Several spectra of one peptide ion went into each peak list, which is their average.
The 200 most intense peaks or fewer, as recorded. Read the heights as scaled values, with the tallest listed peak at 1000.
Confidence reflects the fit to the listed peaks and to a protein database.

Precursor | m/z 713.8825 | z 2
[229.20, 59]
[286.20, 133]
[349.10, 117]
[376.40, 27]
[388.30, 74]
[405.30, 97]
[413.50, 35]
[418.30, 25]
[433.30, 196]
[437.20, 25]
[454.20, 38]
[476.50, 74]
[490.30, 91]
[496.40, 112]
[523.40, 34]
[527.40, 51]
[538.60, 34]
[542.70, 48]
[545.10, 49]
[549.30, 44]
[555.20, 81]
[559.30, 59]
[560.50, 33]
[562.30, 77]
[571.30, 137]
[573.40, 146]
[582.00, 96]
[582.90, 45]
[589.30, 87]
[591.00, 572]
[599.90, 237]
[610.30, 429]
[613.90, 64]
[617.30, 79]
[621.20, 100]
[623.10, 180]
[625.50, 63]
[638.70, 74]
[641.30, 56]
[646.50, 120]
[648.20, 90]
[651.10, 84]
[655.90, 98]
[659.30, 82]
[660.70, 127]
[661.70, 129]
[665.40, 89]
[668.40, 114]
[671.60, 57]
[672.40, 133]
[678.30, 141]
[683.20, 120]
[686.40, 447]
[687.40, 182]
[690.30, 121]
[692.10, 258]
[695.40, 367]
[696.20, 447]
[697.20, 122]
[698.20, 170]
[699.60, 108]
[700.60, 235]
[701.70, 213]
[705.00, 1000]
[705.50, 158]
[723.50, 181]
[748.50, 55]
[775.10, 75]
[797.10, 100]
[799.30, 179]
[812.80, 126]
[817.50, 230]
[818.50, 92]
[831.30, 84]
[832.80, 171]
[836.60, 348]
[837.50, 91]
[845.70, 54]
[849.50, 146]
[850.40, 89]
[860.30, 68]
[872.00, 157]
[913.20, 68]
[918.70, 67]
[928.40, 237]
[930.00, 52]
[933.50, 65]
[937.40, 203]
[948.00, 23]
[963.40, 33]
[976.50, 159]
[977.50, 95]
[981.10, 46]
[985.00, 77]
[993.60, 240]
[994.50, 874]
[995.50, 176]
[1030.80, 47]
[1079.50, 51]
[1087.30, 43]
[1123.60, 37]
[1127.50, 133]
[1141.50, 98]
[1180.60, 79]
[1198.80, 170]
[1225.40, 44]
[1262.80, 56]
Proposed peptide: DLGFGTIINFTTK
Reliability: almost certain
Also possible: none in contention
PTMs: none
Formula: C66H103N15O20
From protein: 1,3-beta-glucan synthase component bgs3 (bgs3, Q9P377)
Protein's organism: Schizosaccharomyces pombe
Stretches of unproven order: D1-L2, T11-K13
Peak labels: 229.20 is b2 | 286.20 is b3 | 349.10 is y3 | 405.30 is a4 | 433.30 is b4 | 490.30 is b5 | 496.40 is y4 | 573.40 is b6-H2O | 591.00 is y11-H2O²⁺ or b6 | 599.90 is y11²⁺ | 610.30 is y5 | 686.40 is b7-H2O | 687.40 is b7-H2O M+1 | 705.00 is precursor-H2O²⁺ | 723.50 is y6 | 817.50 is b8 | 818.50 is b8 M+1 | 836.60 is y7 | 837.50 is y7 M+1 | 937.40 is y8 | 994.50 is y9 | 995.50 is y9 M+1 | 1123.60 is y10-H2O | 1141.50 is y10 | 1180.60 is y11-H2O | 1198.80 is y11 | 1262.80 is b12-H2O

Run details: The sample was prepared from Schizosaccharomyces pombe. Peptide fragmentation: CID. Fragments were measured at unit resolution, so match them within 0.5 m/z.